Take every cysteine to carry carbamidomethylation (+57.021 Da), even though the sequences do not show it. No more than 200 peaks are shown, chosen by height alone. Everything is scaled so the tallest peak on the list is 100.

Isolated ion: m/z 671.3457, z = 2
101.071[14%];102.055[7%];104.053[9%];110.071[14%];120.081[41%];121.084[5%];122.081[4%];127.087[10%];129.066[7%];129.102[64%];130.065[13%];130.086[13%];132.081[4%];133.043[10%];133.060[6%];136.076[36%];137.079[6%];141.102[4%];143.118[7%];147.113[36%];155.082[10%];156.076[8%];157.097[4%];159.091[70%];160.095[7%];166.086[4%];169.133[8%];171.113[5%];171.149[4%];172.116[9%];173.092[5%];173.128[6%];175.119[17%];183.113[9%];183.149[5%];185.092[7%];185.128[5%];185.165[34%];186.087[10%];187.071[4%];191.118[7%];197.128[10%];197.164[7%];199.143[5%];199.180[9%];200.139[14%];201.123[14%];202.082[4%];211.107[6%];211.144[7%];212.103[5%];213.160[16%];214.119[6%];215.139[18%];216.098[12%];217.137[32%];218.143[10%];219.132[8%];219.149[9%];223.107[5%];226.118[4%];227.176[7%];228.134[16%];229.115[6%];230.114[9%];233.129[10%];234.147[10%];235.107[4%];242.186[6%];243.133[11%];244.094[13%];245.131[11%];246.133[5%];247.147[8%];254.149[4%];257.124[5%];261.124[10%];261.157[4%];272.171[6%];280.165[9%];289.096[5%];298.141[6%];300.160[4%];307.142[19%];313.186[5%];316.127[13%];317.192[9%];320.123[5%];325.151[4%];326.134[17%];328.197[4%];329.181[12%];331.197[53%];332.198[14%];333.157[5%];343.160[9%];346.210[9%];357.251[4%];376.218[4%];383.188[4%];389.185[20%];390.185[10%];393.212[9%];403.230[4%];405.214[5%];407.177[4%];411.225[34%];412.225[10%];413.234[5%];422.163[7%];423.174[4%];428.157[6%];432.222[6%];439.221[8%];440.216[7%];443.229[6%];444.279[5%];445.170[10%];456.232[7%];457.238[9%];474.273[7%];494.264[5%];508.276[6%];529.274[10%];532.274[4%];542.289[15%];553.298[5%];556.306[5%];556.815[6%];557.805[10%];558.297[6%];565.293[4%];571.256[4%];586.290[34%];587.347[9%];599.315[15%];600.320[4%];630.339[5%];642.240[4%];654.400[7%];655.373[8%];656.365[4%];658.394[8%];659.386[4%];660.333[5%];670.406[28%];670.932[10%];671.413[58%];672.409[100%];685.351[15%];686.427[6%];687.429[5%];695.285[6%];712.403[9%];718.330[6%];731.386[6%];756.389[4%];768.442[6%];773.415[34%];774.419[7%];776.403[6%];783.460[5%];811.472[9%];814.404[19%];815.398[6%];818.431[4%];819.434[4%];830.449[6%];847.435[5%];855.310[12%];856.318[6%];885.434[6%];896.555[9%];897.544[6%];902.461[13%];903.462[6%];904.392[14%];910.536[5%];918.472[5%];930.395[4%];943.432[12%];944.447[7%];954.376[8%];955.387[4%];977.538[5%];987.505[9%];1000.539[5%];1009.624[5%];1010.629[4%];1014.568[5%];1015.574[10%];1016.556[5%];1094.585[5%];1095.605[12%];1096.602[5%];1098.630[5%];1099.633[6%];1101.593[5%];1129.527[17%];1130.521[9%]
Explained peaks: y1 +R 175.119, y3 +AA 317.192, y4 +D 432.222, y5 +P 529.274, y6 +G 586.290, y7 +V 685.351, y8 +E 814.404, y9 +E 943.432, y10 +W 1129.527, b2 +VI 213.160, b6 756.389, a2 185.165, immonium E 102.055, immonium W 159.091, immonium W isotope 160.095, y10 isotope 1130.521
Peptide call: VIWEEVGPDAAR
Confidence: 98%
Chemical formula: C60H92N16O19; Observed mass: 1340.677 Da; Termini: one end was not made by the enzyme; Stretches of unproven order: V1-I2

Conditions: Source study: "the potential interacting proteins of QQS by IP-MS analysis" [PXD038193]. Organism(s): Arabidopsis thaliana. Conditions of this sample: material: anthers; time: flower stage 12-15; genotype: QQS overexpression (35S:QQS-GFP); extract: anti-GFP immunoprecipitation. Cleavage enzyme: trypsin. Instrument used: LTQ. Fragmentation used: HCD.